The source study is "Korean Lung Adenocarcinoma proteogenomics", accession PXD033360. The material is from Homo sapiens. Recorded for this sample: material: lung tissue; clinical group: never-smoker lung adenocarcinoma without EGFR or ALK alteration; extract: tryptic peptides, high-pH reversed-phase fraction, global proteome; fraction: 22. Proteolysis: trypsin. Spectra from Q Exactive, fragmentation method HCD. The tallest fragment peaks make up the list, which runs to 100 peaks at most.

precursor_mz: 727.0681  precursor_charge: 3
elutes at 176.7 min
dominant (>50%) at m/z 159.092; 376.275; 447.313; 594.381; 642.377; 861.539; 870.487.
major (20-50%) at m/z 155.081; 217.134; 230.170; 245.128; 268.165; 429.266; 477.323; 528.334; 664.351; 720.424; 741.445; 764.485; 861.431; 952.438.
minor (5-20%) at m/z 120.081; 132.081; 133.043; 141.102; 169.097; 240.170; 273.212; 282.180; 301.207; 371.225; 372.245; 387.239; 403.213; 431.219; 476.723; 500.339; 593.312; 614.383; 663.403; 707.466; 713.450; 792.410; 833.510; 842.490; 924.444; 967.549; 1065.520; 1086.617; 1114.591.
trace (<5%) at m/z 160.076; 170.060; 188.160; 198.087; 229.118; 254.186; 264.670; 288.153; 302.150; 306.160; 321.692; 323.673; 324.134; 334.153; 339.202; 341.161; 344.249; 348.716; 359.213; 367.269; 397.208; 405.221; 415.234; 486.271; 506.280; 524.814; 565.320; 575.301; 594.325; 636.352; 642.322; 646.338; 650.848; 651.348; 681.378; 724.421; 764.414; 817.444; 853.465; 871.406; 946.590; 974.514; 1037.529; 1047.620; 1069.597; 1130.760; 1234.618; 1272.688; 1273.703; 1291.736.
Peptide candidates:
* [+229.1629]-EFSAQC[+57.0215]IPALLGWTK[+229.1629]: 99%
Chemical formula: C95[13C]8H161N21[15N]2O26S
Precursor mass error: -4.0 ppm
Matched intensity: 30%
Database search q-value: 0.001
Protein match: E3 ubiquitin-protein ligase listerin (LTN1, O94822)
Taxon: Homo sapiens
Residues the ladder does not order: P8-A9
Assigned peaks: 376.275 y1 | 477.323 y2 | 663.403 y3 | 720.424 y4 | 833.510 y5 | 946.590 y6 | 614.383 y9^2 | 359.213 b1 | 506.280 b2 | 593.312 b3 | 664.351 b4 | 792.410 b5 | 952.438 b6 | 1065.520 b7 | 575.301 b3-H2O | 646.338 b4-H2O | 565.320 a3 | 636.352 a4 | 764.414 a5 | 924.444 a6 | 1037.529 a7 | 282.180 internal IPA | 120.081 imm. F | 133.043 imm. C(cam) | 159.092 imm. W | 230.170 tag ion